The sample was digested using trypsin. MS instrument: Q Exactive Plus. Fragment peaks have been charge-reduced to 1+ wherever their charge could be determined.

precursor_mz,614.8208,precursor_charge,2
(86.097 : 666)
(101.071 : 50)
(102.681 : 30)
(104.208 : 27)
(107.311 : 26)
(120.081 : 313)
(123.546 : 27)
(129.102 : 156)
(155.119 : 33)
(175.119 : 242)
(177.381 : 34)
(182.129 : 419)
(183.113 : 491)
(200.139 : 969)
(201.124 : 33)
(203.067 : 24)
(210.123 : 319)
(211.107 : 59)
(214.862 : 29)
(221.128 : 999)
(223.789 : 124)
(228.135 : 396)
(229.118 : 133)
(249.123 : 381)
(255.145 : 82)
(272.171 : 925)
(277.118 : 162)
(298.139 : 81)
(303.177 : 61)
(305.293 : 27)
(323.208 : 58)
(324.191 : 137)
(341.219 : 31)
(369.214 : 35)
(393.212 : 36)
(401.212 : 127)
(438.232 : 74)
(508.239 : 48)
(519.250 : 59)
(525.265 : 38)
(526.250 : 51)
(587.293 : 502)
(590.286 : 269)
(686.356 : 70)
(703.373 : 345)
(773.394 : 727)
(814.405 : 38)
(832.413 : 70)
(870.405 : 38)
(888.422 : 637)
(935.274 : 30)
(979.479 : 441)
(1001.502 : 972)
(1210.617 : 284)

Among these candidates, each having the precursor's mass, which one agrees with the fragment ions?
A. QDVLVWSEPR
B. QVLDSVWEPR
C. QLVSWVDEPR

Choose B, QVLDSVWEPR. A count of matched b and y ions gives 4 for A, 10 for B and 5 for C.

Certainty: 99%
What each peak is: 175.119 y1, 272.171 y2, 401.212 y3, 587.293 y4, 686.356 y5, 773.394 y6, 888.422 y7, 1001.502 y8, 228.135 b2, 341.219 b3, 255.145 y2-NH3, 870.405 y7-H2O, 210.123 b2-H2O, 211.107 b2-NH3, 323.208 b3-H2O, 324.191 b3-NH3, 438.232 b4-H2O, 525.265 b5-H2O, 526.250 b5-NH3, 101.071 a1, 200.139 a2, 201.124 int(LD-CO), 203.067 int(DS), 229.118 int(LD), 86.097 imm L/I